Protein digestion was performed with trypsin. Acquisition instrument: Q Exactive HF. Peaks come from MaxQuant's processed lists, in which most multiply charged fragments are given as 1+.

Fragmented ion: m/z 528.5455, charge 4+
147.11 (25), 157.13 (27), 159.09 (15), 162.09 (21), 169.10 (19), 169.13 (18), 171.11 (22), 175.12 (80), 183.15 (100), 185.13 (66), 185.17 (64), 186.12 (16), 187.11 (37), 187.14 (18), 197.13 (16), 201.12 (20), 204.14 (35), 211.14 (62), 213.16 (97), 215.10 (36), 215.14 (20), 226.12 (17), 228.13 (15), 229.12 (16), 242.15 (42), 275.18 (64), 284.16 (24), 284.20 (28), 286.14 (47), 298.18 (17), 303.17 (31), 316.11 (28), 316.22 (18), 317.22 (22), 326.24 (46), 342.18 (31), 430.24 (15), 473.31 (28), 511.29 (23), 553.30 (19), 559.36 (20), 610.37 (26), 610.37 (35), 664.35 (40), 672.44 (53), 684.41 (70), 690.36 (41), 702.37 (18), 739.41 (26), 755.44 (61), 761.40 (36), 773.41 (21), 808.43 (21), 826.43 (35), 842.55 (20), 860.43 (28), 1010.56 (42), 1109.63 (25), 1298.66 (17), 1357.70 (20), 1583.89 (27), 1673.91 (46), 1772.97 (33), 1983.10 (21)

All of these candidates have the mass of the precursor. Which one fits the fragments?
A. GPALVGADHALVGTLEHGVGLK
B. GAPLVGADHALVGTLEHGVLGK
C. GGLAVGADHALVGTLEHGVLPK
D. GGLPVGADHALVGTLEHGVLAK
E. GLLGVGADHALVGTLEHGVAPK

Option B, GAPLVGADHALVGTLEHGVLGK.

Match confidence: 0.99
Matched peaks: 1673.91 (y17); 1010.56 (y10); 187.11 (y2-NH3); 204.14 (y2); 1772.97 (y18); 473.31 (y5); 610.37 (y6); 739.41 (y7); 1109.63 (y11); 147.11 (y1); 317.22 (y3); 1983.10 (y20); 226.12 (b3); 186.12 (y2-H2O)